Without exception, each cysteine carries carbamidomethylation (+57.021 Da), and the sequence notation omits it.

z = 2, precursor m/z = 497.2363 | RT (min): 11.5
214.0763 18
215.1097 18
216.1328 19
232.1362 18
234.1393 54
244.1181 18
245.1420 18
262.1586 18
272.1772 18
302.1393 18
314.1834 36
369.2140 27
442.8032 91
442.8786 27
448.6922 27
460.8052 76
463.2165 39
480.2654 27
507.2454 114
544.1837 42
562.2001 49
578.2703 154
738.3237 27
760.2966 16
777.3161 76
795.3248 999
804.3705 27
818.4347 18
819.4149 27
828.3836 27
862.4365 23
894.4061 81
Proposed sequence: VVGCAGTDSK
Posterior probability: 90%
Modified residues: only the fixed ones
Calculated monoisotopic mass: 992.4597 Da
Mass error: -1.7 ppm
Share of listed intensity explained: 64%
Bonds covered: 4 of 9
Residues whose order the peaks leave open: G3-C4, G6-K10
Ion assignments:
  216.1328 y2-H2O
  507.2454 y5
  578.2703 y6
  777.3161 y8-H2O
  795.3248 y8
  894.4061 y9

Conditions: The sample analysed here came from Oncorhynchus mykiss. Posterior intestinal mucosa scraped, pooled from 3 fish, lysed in urea/thiourea/CHAPS buffer, FASP digestion with trypsin/Lys-C, iRT peptides spiked; microflow C18 LC on TripleTOF 5600+, information-dependent acquisition (Top-40) for library, SWATH for quantification. The sample: material: posterior intestinal mucosa; treatment: mock exposure (sterile tryptic soya broth); time: 3 days post exposure; extract: FASP tryptic digest. The sample was digested using trypsin. Note that the instrument was TripleTOF 5600.